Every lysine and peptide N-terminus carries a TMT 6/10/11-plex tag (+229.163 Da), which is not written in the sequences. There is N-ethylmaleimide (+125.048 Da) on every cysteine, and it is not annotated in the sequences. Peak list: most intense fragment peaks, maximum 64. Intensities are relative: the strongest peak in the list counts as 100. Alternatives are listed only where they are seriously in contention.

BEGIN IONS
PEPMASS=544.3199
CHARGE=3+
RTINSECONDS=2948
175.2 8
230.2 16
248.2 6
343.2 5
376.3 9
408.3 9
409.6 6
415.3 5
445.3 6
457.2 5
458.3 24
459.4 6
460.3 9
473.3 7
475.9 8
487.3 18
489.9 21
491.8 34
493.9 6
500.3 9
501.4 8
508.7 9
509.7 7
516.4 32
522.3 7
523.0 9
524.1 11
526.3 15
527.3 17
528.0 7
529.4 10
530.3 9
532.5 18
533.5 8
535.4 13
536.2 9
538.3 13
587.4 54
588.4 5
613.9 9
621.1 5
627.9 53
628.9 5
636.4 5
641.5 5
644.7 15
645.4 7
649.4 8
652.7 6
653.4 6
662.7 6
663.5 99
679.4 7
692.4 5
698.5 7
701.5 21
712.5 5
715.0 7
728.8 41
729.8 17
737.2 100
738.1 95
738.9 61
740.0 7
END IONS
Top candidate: IDKYLYAMR
Certainty: 99%
Calculated mass: 1629.9318 Da
Explained intensity: 32%
Backbone bonds with an ion: 7 of 8
From protein: Hexokinase-1 (Hk1, P17710)
Residues: 78-86
Taxon: Mus musculus
Measured neutral mass: 1629.938 Da
Residues whose order the peaks leave open: L5-Y6
Fragment assignments:
* 175.2 = y1
* 653.4 = y5
* 587.4 = y7(2+)
* 644.7 = y8(2+)
* 343.2 = b1
* 458.3 = b2
* 408.3 = b3(2+)
* 489.9 = b4(2+)
* 627.9 = b6(2+)
* 663.5 = b7(2+)
* 728.8 = b8(2+)
* 459.4 = b2 iso1

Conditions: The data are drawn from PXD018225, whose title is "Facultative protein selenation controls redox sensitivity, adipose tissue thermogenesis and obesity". Sample species: Mus musculus. Digestion: trypsin. Mass spectrometer: LTQ Orbitrap Velos. Fragmentation method: CID. MS2 resolution: low (0.5 m/z tolerance).